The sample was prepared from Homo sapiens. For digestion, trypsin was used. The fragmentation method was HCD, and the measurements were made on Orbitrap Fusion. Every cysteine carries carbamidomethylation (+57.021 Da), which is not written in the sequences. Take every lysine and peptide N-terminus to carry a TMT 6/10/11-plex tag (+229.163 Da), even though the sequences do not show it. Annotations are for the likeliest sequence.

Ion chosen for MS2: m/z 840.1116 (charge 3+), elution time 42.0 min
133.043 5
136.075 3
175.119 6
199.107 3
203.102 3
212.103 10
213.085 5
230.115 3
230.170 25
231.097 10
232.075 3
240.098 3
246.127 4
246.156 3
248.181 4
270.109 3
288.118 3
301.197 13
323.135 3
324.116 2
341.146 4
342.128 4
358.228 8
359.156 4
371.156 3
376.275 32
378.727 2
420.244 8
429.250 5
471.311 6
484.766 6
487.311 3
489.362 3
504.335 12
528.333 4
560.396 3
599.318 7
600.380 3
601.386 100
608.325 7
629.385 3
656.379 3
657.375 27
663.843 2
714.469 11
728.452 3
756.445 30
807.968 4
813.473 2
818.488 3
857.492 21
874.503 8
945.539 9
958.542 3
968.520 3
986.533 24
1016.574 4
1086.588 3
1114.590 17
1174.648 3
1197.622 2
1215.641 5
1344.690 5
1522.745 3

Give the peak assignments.
y1 +K = 376.28, y2 +Q = 504.34, y3 +P = 601.39, y3++ = 301.20, y4 +I = 714.47, y5 +C = 874.50, y6 +A = 945.54, y7 +A = 1016.57, y9 +GT = 1174.65, b1 +Q = 358.23, b2 +L = 471.31, b3 +G = 528.33, b4 +E = 657.38, b5 +V = 756.45, b6 +T = 857.49, b7 +E = 986.53, b8 +Q = 1114.59, b9 +T = 1215.64, b10 +E = 1344.69, y2-NH3 = 487.31, b7-H2O = 968.52, b9-H2O = 1197.62, a4 = 629.39, a5 = 728.45, a7 = 958.54, TE-CO internal = 203.10, QT-H2O internal = 212.10, TE-H2O internal = 213.09, QT internal = 230.12, TE internal = 231.10, AC internal = 232.08, TEG-H2O internal = 270.11, TEG internal = 288.12, TEQ-H2O internal = 341.15, TEQ internal = 359.16, Imm-C(cam) = 133.04, tag ion = 230.17

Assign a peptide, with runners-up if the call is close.
QLGEVTEQTEGTAACIPQK
How sure: 0.99